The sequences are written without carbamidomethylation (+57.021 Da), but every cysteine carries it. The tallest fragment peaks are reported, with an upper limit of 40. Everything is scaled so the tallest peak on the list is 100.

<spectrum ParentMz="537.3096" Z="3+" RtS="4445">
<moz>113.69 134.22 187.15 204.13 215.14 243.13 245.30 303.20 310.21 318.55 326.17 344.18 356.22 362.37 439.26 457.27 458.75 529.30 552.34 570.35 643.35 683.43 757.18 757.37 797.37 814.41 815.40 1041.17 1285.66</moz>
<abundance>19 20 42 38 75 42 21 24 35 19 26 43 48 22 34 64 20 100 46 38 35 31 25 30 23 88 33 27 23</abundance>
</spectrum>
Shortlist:
1. ITLELLIGNNPEVGK - 99%
PTMs: none; Chemical formula: C72H124N18O23; Monoisotopic mass: 1608.9087 Da; Matched intensity: 79%; Backbone bonds with an ion: 10 of 14; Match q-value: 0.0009; Source protein: Protein-glutamine gamma-glutamyltransferase K (TGM1, P22735); Location: 163-177; Species: Homo sapiens
Peak labels: {"204.13": "y(2)", "303.20": "y(3)", "529.30": "y(5)", "643.35": "y(6)", "757.37": "y(7)", "814.41": "y(8)", "215.14": "b(2)", "457.27": "b(4)", "570.35": "b(5)", "683.43": "b(6)", "797.37": "y(8)-17", "310.21": "b(3)-18", "439.26": "b(4)-18", "552.34": "b(5)-18", "187.15": "a(2)", "243.13": "internal LE", "326.17": "internal PEV", "344.18": "internal TLE", "356.22": "internal LEL"}

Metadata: The origin of the sample is Homo sapiens. Kidney biopsies from children and adults with idiopathic nephrotic syndrome, classified as minimal change disease or focal segmental glomerulosclerosis across three age groups, were laser-microdissected into glomeruli and tubulointerstitium and analysed by label-free proteomics. The aim was to find proteomic patterns related to histological pattern and age. Recorded for this sample: material: laser-microdissected kidney biopsy tissue (FFPE); clinical group: idiopathic nephrotic syndrome. Digest: trypsin. Fragmentation by HCD; spectra measured on Orbitrap Exploris 480.